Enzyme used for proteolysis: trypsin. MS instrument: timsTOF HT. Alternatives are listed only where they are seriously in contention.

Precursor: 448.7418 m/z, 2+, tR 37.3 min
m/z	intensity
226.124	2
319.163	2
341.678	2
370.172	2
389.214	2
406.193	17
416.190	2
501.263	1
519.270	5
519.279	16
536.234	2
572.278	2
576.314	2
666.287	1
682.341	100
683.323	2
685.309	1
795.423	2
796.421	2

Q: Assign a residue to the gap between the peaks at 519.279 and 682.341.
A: The gap amounts to 163.062; the matching residue is tyrosine (Y) at residue mass 163.063.

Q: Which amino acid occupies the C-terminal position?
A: Lysine (K).

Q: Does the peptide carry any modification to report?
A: No, none.

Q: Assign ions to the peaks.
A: 319.163 y3+ +GDK | 406.193 y4+ +S | 519.279 y5+ +L | 682.341 y6+ +Y | 341.678 y6++ | 795.423 y7+ +I | 501.263 y5-H2O+ | 389.214 y7-H2O++

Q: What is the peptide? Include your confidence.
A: TIYLSGDK (99%)

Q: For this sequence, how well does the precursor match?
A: The m/z calculates to 448.7398, so the error is +4.4 ppm.

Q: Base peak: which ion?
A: The ion observed at m/z 682.341 is y6+. It represents the last 6 residues (YLSGDK), charge 1+.

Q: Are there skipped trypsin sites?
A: The peptide contains none.